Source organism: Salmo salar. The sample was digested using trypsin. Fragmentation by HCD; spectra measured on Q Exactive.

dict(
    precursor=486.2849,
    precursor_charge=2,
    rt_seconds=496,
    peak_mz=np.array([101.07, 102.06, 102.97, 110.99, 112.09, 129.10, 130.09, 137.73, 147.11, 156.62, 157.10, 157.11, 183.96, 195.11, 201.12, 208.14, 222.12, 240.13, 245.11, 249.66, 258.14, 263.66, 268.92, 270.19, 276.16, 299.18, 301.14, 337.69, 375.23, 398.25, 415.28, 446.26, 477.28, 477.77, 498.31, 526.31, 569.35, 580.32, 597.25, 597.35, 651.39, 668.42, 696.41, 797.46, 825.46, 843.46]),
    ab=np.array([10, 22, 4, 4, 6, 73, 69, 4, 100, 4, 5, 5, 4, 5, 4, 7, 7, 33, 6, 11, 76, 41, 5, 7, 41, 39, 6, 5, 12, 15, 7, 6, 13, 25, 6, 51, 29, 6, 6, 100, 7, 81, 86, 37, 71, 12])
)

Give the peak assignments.
* 147.11 = y1
* 276.16 = y2
* 375.23 = y3
* 446.26 = y4
* 270.19 = b2
* 398.25 = b3
* 526.31 = b4
* 263.66 = b4(2+)
* 597.35 = b5
* 299.18 = b5(2+)
* 696.41 = b6
* 825.46 = b7
* 129.10 = y1-H2O
* 130.09 = y1-NH3
* 258.14 = y2-H2O
* 797.46 = y7-H2O
* 580.32 = b5-NH3
* 498.31 = a4
* 569.35 = a5
* 668.42 = a6
* 477.28 = parent-H2O(2+)
* 477.77 = parent-NH3(2+)
* 101.07 = immonium Q
* 102.06 = immonium E
* 112.09 = immonium R-NH3

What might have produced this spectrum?
RIQQAVEK 0.99

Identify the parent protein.
Beta-enolase (ENO3, B5DGQ7), residues 327 to 334; the same sequence is also encoded elsewhere (other genes: 2).